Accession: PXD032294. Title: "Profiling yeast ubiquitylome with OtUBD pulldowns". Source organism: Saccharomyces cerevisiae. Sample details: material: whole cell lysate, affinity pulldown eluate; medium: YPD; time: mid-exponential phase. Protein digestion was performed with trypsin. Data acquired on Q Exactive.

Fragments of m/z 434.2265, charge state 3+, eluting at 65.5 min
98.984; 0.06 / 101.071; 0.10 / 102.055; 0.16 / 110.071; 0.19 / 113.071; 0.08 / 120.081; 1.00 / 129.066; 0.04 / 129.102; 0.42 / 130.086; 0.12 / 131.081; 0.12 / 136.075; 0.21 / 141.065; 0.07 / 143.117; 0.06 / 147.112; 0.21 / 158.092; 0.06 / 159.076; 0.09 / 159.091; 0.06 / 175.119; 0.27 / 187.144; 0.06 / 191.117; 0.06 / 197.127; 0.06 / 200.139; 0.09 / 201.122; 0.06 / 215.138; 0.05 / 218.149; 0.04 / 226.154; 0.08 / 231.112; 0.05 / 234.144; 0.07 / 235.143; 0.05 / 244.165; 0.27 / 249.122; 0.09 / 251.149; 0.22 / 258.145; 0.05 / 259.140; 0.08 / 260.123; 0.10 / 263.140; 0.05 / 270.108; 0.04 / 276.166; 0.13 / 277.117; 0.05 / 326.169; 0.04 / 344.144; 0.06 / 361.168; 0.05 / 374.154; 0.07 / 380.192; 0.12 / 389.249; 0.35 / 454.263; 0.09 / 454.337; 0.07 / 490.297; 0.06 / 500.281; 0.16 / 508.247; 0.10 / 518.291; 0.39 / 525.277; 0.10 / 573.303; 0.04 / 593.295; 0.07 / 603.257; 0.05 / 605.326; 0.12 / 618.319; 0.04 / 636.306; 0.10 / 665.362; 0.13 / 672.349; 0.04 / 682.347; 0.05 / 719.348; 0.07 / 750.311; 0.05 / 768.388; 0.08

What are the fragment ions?
175.119 [y1], 276.166 [y2], 389.249 [y3], 518.291 [y4], 665.362 [y5], 251.149 [b2], 380.192 [b3], 508.247 [b4], 636.306 [b5], 158.092 [y1-NH3], 259.140 [y2-NH3], 500.281 [y4-H2O], 187.144 [internal-LT-CO], 197.127 [internal-LT-H2O], 215.138 [internal-LT], 249.122 [internal-FE-CO], 277.117 [internal-FE], 101.071 [immonium Q], 102.055 [immonium E], 110.071 [immonium H], 120.081 [immonium F]

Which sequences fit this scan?
* IHEQQFELTR (firm, 99%)